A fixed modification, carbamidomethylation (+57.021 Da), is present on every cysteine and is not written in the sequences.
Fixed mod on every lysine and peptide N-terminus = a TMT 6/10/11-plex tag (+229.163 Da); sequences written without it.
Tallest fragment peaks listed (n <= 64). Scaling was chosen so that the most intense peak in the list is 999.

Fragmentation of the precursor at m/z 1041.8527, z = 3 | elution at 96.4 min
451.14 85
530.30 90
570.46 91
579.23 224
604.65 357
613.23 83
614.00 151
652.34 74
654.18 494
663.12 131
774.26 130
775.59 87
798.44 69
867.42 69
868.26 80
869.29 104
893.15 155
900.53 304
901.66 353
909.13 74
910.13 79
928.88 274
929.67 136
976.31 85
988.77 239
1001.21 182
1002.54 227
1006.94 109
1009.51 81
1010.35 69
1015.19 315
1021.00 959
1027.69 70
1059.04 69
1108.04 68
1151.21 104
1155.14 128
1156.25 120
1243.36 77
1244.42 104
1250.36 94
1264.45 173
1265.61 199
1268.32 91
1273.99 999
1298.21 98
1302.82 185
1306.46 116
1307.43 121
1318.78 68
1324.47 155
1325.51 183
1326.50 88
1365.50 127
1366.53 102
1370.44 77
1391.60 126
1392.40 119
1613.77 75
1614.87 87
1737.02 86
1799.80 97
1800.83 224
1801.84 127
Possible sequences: {"GQDEDQVHSVPIAQM[+15.9949]GNYQEYLK": 0.90}
Molecular formula: C130[13C]8H213N33[15N]2O45S; Calculated monoisotopic mass: 3122.5385 Da; Mass error: -0.7 ppm; Cleavages seen: 9 of 22; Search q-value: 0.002; Protein match: Integrator complex subunit 6 (INTS6, Q9UL03); Location: 573-595; Order not shown by the fragments: G1-D3, E4-D5, Q6-V7, H8-S9, P11-Q14, G16-Y18, Q19-E20, Y21-K23
Annotated peaks: b3 at 530.30, b9++ at 613.23, y3 at 652.34, b5 at 774.26, b14++ at 867.42, y13++ at 900.53, b7 at 1001.21, b18++ at 1108.04, y8 at 1243.36, b10-H2O at 1306.46, b10-NH3 at 1307.43, b10 at 1324.47, b22-H2O++ at 1365.50, y13 at 1799.80

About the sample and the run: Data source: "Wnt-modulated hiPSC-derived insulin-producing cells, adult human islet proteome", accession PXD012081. The specimen is from Homo sapiens. Recorded for this sample: run type: fraction series; material: hiPSC-derived pancreatic endocrine cells and adult pancreatic islets (mixed in TMT pool); extract: basic pH reversed-phase peptide fraction. Digestion was done with trypsin. Mass spectrometer: Orbitrap Fusion. Fragmentation method: CID. Low-resolution MS/MS; allow 0.5 m/z on fragment masses.